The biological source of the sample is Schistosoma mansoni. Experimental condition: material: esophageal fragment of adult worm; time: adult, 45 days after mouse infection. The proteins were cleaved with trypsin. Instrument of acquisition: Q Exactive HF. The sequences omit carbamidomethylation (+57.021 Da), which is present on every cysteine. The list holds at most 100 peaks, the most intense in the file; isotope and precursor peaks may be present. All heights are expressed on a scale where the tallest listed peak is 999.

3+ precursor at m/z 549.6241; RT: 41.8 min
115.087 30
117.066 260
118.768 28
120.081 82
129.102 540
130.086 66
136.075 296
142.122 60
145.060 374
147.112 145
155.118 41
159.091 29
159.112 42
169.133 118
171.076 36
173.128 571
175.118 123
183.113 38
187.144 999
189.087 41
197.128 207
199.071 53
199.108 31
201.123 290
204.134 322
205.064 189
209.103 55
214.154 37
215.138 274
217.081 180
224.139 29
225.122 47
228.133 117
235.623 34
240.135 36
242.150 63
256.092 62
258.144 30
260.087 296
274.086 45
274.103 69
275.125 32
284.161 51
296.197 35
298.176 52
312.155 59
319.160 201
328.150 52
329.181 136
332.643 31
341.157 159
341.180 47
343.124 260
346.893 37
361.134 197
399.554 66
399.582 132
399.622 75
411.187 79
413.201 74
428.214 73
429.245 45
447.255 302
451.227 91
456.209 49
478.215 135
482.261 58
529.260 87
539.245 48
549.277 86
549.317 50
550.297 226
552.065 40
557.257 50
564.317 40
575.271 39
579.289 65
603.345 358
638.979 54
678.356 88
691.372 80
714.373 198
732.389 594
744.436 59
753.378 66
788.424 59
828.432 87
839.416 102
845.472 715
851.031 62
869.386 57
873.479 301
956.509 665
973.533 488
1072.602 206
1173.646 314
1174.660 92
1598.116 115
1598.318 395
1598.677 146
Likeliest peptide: SGDTITVQLEGVKDGK (confidence 99%)
Mods: none
Monoisotopic mass: 1645.8523 Da
Precursor error: -1.1 ppm
Share of listed intensity explained: 66%
Cleavages seen: 13 of 15
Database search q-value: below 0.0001
Organism: Schistosoma mansoni
Labelled peaks: 117.066 a2, 129.102 y1-H2O, 130.086 y1-NH3, 145.060 b2, 147.112 y1, 173.128 TV-CO internal, 183.113 TV-H2O internal, 187.144 TI-CO internal, 189.087 DT-CO internal, 197.128 TI-H2O internal, 199.071 DT-H2O internal, 201.123 TV internal, 204.134 y2, 214.154 QL-CO internal, 215.138 TI internal, 217.081 DT internal, 228.133 VQ internal, 242.150 QL internal, 256.092 GDT-H2O internal, 260.087 b3, 274.103 GDT internal, 319.160 y3, 329.181 TVQ internal, 343.124 b4-H2O, 361.134 b4, 428.214 QLEG internal, 429.245 y4-H2O, 447.255 y4, 456.209 b5-H2O, 557.257 b6-H2O, 575.271 b6, 603.345 y6, 714.373 y7-H2O, 732.389 y7, 845.472 y8, 956.509 y9-NH3, 973.533 y9, 1072.602 y10, 1173.646 y11